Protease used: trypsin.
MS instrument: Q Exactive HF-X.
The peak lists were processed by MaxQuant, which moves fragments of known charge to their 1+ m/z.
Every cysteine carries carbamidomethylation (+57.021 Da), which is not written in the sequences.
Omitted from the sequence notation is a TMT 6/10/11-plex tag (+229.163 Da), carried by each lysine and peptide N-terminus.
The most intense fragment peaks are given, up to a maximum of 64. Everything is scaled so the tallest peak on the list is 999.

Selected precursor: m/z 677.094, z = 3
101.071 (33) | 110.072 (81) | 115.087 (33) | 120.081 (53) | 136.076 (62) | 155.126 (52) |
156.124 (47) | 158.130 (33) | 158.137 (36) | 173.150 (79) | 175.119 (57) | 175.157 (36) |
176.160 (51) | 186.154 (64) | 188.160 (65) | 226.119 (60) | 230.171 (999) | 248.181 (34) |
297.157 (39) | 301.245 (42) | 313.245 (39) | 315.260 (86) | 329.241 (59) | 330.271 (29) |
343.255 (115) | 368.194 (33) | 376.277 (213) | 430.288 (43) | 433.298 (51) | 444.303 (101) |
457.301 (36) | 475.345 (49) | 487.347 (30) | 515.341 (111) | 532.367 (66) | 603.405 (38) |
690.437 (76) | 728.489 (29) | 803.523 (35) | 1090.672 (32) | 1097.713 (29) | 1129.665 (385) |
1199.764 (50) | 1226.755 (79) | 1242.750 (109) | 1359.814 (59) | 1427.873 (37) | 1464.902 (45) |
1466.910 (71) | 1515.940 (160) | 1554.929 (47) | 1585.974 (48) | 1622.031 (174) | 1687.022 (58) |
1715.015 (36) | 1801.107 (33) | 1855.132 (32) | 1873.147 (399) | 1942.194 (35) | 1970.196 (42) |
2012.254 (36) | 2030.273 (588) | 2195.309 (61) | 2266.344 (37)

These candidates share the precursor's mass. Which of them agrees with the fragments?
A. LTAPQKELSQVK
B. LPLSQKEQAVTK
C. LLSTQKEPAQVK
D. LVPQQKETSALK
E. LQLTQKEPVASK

A (LTAPQKELSQVK).

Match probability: 99%
Assignments: intact tag (230.171); y1 (376.277); b1 (343.255); b3 (515.341); b2 (444.303); a1 (315.260); b7 (1226.755); y4 (690.437); y11 (1687.022); y2 (475.345); y10 (1585.974); b10 (1554.929); y3 (603.405); y5 (803.523); immonium Q (101.071); a3 (487.347); b6 (1097.713)